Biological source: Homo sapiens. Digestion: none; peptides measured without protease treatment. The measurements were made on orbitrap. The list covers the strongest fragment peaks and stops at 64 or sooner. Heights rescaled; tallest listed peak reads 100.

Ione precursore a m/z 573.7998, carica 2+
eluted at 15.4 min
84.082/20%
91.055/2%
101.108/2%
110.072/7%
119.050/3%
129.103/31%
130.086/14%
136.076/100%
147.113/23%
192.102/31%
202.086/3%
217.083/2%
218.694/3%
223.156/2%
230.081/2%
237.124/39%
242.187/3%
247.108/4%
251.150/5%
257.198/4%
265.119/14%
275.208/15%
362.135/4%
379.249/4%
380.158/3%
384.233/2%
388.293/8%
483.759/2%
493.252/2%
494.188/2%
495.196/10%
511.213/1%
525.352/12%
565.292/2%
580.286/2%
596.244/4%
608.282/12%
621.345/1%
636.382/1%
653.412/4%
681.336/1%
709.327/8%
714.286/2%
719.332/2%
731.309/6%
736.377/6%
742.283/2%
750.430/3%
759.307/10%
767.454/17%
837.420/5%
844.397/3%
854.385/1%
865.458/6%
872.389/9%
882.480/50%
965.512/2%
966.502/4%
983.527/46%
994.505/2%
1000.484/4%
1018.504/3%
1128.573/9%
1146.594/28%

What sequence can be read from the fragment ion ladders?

Precursor m/z = 573.7998, charge = 2+, neutral mass = 1145.585 Da.

From the C-terminus, the y series, with water plus one proton (19.018) as its origin:
y1 147.113: +128.095 = K
y2 275.208: +128.095 = K
y3 388.293: +113.085 = L/I
y4 525.352: +137.059 = H
y5 653.412: +128.060 = Q
y6 767.454: +114.042 = N
y7 882.480: +115.026 = D
y8 983.527: +101.047 = T
Mass difference, last y ion to MH+: 163.07 = Y

b ladder, starting at 1.007 for a proton, read from the N-terminus:
b2 265.119: +264.112 = possibly T + Y (order not shown)
b4 494.188: +229.069 = possibly D + N (order not shown)
b6 759.307: +265.119 = possibly H + Q (order not shown)
b7 872.389: +113.082 = L/I
b8 1000.484: +128.095 = K
Remainder from the last b ion to MH+ minus water: 128.10 = K

The spectrum matches YTDNQHLKK, whose calculated mass is 1145.583 Da. The masses do not tell L from I, so that choice is not read from the ladders.

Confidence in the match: 99%
Fragment ions:
mz,ion
84.082,imm. K-NH3
101.108,imm. K
110.072,imm. H
129.103,y1-H2O
130.086,y1-NH3
136.076,imm. Y
147.113,y1
217.083,internal-TD
223.156,internal-HL-CO
237.124,a2
242.187,internal-LK
247.108,b2-H2O
251.150,internal-HL
257.198,y2-H2O
265.119,b2
275.208,y2
362.135,b3-H2O
380.158,b6++
384.233,y6++
388.293,y3
483.759,y8-NH3++
493.252,internal-NQHL
494.188,b4
495.196,internal-DNQH
525.352,y4
565.292,p-NH3++
636.382,y5-NH3
653.412,y5
731.309,a6
742.283,b6-NH3
750.430,y6-NH3
759.307,b6
767.454,y6
844.397,a7
854.385,b7-H2O
865.458,y7-NH3
872.389,b7
882.480,y7
965.512,y8-H2O
966.502,y8-NH3
983.527,y8
1000.484,b8
1146.594,p